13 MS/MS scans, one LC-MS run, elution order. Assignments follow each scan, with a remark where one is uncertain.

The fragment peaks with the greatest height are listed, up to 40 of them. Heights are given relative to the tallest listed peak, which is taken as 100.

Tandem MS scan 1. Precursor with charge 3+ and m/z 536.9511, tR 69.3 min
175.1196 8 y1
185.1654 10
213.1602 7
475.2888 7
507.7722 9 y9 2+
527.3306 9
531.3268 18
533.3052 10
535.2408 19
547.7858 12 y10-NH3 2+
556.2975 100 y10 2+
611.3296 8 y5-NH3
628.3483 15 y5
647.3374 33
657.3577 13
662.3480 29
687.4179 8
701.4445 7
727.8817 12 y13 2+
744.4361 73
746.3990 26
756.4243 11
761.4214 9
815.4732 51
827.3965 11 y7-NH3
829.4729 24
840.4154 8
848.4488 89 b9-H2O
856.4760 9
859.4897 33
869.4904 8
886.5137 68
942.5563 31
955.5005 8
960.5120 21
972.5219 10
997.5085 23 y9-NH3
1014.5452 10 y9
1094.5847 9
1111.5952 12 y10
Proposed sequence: GPETIPGLTDAERPR
Match confidence: 90%
Competing matches: none
Molecular formula: C68H113N21O24
Precursor mass error: +2.9 ppm

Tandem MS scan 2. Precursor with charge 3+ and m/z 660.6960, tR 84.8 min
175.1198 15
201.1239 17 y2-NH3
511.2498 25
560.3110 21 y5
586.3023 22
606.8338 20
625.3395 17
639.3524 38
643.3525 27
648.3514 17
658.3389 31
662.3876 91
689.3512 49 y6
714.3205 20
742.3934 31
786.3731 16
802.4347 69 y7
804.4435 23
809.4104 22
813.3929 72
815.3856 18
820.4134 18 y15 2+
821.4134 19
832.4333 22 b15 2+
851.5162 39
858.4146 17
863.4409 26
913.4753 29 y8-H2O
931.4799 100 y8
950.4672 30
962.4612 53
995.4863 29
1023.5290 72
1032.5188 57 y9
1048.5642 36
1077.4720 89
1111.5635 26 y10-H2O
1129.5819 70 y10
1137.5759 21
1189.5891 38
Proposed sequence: IVKPQGVEPTEIENEVAK
Match confidence: 90%
Competing matches: none
Molecular formula: C87H146N22O30
Precursor mass error: +4.4 ppm
Probably co-isolated: DC(+57.02)TQIEVNPLVETHDGR/3 at m/z 661.65, with y1 175.1198, y6 714.3205, y7 813.3929, y9 1023.5290, y10 1137.5759

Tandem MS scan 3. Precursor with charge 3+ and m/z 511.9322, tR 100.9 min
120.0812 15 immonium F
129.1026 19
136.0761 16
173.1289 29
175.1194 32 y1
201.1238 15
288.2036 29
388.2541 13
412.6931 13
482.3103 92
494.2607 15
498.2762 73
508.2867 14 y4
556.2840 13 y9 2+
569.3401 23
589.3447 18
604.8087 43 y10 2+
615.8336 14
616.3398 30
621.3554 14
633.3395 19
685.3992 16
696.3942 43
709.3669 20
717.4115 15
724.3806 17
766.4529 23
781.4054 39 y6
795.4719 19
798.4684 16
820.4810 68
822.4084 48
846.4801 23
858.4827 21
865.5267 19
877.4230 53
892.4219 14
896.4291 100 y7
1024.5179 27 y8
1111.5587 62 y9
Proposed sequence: DPIPSKDC(+57.02)LFSVR
Match confidence: 99%
Competing matches: none
Molecular formula: C67H108N18O21S
Precursor mass error: +5.9 ppm

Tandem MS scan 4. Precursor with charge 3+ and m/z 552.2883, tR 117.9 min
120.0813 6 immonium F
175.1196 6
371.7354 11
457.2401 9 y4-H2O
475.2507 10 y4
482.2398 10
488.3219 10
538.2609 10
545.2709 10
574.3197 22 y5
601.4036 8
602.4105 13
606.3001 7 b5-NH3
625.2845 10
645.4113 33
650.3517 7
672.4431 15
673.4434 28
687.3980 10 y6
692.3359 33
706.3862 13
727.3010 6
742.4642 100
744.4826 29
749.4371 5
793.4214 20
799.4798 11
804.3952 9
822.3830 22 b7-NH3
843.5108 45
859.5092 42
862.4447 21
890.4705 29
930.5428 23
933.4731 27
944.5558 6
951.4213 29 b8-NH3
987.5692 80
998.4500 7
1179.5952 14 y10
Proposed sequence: QLPHFTDELVEQAK
Match confidence: 90%
Competing matches: none
Molecular formula: C74H115N19O24
Precursor mass error: +4.1 ppm
Probably co-isolated: GLAGLFEGSPR/2 at m/z 552.30, with y1 175.1196, y5 545.2709, y6 692.3359, y8 862.4447, y9 933.4731

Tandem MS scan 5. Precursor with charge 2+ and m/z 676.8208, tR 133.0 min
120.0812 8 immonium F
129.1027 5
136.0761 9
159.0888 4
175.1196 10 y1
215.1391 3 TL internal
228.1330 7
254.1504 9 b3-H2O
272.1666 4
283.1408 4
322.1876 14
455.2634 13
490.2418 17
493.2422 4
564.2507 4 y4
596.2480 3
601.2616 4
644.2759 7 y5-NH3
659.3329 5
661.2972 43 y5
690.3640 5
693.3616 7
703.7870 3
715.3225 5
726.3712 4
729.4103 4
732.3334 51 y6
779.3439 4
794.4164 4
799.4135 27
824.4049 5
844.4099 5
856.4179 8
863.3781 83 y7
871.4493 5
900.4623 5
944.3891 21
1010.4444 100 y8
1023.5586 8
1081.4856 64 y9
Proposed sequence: GTLAFMAPEMER
Match confidence: 99%
Competing matches: none
Molecular formula: C58H93N15O18S2
Precursor mass error: +0.4 ppm

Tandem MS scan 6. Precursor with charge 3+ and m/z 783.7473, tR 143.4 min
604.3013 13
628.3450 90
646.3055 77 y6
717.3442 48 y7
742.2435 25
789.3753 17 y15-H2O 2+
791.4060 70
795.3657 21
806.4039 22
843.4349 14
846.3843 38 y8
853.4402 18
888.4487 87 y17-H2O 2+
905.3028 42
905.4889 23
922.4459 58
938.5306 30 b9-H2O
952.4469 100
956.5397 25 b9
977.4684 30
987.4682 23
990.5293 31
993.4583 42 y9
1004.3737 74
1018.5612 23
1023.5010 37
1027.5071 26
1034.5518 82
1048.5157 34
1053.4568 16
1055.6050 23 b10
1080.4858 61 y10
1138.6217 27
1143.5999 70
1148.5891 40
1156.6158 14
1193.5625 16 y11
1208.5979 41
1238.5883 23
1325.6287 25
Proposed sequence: LSLNKPTTTVTLSFEAPETDGK
Match confidence: 90%
Competing matches: none
Molecular formula: C103H169N25O37
Precursor mass error: +3.8 ppm

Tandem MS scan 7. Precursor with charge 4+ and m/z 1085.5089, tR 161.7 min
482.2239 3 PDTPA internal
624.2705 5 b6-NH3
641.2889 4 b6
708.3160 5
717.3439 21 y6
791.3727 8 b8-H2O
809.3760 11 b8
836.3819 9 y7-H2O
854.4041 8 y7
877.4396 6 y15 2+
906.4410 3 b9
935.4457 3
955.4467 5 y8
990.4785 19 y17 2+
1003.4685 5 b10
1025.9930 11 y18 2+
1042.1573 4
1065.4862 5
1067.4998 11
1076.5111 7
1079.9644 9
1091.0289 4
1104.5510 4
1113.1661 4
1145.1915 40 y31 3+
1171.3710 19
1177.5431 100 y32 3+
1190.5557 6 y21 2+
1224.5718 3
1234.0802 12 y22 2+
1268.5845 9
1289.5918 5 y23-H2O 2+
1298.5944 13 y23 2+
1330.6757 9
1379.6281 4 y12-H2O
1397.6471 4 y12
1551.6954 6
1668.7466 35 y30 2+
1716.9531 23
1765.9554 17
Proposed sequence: QAQPDTPAPPPASEEQVESAEEAPEKLDEALETHPEDTQK
Match confidence: 90%
Competing matches: none
Molecular formula: C183H284N48O74
Precursor mass error: +3.0 ppm

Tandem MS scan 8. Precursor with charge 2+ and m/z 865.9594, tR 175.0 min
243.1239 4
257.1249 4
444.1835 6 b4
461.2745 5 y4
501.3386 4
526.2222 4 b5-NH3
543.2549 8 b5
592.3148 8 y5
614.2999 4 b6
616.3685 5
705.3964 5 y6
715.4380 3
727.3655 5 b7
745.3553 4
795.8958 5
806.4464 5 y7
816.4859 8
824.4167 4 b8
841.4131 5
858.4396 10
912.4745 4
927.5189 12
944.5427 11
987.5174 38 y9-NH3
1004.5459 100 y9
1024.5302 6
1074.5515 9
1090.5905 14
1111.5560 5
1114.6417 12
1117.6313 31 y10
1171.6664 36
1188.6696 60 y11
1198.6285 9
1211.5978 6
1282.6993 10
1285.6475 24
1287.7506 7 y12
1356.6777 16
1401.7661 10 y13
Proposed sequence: NSQNVALPTTLMSNLK
Match confidence: 99%
Competing matches: none
Molecular formula: C73H127N21O25S
Precursor mass error: +0.6 ppm
Probably co-isolated: SVIEQGGIQTVDQLIK/2 at m/z 864.48, with y4 501.3386, y5 616.3685, y6 715.4380, y7 816.4859, b9 912.4745, y8 944.5427, y11 1171.6664

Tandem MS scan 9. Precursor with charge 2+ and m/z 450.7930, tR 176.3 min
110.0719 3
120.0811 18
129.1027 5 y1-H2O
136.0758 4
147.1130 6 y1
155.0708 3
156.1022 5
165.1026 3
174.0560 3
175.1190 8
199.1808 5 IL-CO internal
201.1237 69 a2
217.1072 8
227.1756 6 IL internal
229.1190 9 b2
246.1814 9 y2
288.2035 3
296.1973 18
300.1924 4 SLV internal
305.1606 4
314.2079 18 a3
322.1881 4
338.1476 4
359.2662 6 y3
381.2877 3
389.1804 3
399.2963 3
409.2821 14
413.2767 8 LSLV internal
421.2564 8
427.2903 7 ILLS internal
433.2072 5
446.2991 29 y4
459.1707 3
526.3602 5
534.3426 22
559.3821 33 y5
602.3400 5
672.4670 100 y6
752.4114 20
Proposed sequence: DILLSLVK
Match confidence: 99%
Competing matches: none
Molecular formula: C42H77N9O12
Precursor mass error: +2.5 ppm

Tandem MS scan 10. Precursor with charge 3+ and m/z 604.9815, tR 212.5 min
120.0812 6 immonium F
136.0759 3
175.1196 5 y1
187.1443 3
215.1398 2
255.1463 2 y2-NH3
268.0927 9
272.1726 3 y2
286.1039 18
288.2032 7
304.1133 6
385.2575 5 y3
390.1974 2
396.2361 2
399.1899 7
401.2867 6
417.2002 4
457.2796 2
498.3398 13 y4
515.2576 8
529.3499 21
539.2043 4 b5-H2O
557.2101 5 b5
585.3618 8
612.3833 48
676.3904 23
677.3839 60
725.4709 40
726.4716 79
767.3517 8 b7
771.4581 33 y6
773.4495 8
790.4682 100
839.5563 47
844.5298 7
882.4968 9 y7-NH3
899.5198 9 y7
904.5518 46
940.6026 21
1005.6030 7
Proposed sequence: GC(+57.02)HTTPLFQC(+57.02)LLLPR
Match confidence: 90%
Competing matches: none
Molecular formula: C80H129N23O21S2
Precursor mass error: +2.9 ppm

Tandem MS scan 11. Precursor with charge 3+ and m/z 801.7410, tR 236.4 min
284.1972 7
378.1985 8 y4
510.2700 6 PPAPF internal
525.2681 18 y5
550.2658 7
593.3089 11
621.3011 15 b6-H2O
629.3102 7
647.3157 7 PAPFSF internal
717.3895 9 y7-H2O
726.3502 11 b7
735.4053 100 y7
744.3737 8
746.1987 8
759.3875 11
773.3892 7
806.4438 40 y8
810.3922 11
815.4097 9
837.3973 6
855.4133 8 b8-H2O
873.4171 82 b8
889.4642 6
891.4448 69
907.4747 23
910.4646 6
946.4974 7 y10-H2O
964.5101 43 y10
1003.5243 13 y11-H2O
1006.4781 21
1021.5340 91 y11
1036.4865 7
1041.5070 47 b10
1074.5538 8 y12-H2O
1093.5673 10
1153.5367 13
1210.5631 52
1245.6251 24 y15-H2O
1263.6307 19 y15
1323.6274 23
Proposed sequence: EPPAPFSFPAVGGGAGGTAPLFSSGK
Match confidence: 90%
Competing matches: none
Molecular formula: C111H163N27O33
Precursor mass error: +4.4 ppm

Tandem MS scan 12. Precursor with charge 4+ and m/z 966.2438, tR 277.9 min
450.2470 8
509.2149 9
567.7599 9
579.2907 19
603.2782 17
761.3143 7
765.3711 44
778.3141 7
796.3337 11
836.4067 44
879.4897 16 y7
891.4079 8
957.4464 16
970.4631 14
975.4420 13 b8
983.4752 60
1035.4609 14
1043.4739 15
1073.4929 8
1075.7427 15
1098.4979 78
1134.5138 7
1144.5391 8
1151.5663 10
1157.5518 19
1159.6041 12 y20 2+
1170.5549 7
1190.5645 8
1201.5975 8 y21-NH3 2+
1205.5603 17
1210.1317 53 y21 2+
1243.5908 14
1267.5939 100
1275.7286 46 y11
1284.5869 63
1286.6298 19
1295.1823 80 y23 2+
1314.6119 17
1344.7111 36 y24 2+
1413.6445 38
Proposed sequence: EIDFQENVQAVGITC(+57.02)AQLFHNTAPSVLYEQALKK
Match confidence: 60%
Competing matches: none
Probably co-isolated: STVYC(+57.02)NAIAQGGEEEWDFAWEQFR/3 at m/z 965.09, with y3 450.2470, y4 579.2907, y5 765.3711, b7 796.3337, y6 836.4067, y7 983.4752, y8 1098.4979, y9 1284.5869

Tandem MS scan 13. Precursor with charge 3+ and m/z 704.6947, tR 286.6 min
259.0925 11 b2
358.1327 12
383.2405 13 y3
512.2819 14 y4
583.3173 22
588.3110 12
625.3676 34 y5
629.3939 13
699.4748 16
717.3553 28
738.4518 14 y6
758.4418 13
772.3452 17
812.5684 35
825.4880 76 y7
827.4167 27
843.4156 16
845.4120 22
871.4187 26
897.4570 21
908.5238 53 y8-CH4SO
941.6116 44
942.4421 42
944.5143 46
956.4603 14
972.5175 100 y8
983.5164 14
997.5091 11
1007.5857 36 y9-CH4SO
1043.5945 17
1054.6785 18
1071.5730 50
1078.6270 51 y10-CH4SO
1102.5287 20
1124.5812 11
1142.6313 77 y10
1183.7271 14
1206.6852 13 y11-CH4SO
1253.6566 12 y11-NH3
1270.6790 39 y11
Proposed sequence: EEINDQLQAVM(+15.99)SLLEHVK
Match confidence: 99%
Competing matches: none
Molecular formula: C90H150N24O32S
Precursor mass error: +2.6 ppm

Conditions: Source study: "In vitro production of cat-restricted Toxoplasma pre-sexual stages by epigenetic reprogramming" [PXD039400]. Organisms in this study: Homo sapiens and Toxoplasma gondii RH. The study tests whether the transcription factors AP2XII-1 and AP2XI-2 repress merozoite genes in Toxoplasma tachyzoites. Human fibroblasts were infected with an RH strain in which both factors carry auxin-inducible degrons. The cells were treated with indole-3-acetic acid for 24, 32 or 48 h or mock-treated, and whole-proteome changes were measured in three biological replicates per condition. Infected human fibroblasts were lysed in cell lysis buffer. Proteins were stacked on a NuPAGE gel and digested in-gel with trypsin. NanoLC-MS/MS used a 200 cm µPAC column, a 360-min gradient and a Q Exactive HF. Sample details: strain: RH AP2XII-1 mAID / AP2XI-2 mAID; material: infected human foreskin fibroblast cells; genotype: AP2XII-1 and AP2XI-2 conditional double knockdown (auxin-inducible degron); treatment: indole-3-acetic acid (AP2 depletion); time: 48 h; medium: DMEM with 10% fetal bovine serum. Digestion protease: trypsin. Data were collected on Q Exactive HF.